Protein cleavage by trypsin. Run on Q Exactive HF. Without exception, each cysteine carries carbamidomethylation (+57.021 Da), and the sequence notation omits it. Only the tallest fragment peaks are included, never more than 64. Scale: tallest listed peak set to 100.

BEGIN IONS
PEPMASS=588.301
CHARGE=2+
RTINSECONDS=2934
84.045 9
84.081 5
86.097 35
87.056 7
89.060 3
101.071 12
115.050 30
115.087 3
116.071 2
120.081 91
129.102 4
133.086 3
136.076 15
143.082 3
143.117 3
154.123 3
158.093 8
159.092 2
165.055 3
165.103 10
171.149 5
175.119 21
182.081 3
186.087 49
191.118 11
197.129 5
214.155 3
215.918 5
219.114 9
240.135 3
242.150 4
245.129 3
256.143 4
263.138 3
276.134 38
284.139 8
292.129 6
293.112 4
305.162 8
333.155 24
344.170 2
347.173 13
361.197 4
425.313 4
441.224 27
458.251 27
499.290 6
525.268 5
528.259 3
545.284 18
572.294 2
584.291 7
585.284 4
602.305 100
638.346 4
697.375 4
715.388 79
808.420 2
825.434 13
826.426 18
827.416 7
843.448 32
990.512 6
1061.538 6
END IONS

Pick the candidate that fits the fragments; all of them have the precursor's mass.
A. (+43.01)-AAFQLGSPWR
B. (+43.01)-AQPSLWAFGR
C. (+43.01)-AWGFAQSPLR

Answer: A

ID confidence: 90%
Explained peaks: 175.119 [y1], 361.197 [y2], 458.251 [y3], 545.284 [y4], 602.305 [y5], 715.388 [y6], 843.448 [y7], 990.512 [y8], 115.050 [b1], 186.087 [b2], 333.155 [b3], 344.170 [y2-17], 441.224 [y3-17], 528.259 [y4-17], 584.291 [y5-18], 585.284 [y5-17], 697.375 [y6-18], 825.434 [y7-18], 826.426 [y7-17], 87.056 [a1], 158.093 [a2], 305.162 [a3], 191.118 [internal AF-28], 214.155 [internal QL-28], 219.114 [internal AF], 242.150 [internal QL], 256.143 [internal PW-28], 276.134 [internal FQ], 284.139 [internal PW], 347.173 [internal AFQ], 84.045 [imm(Q-17)], 86.097 [imm(L/I)], 101.071 [imm(Q)], 120.081 [imm(F)], 159.092 [imm(W)]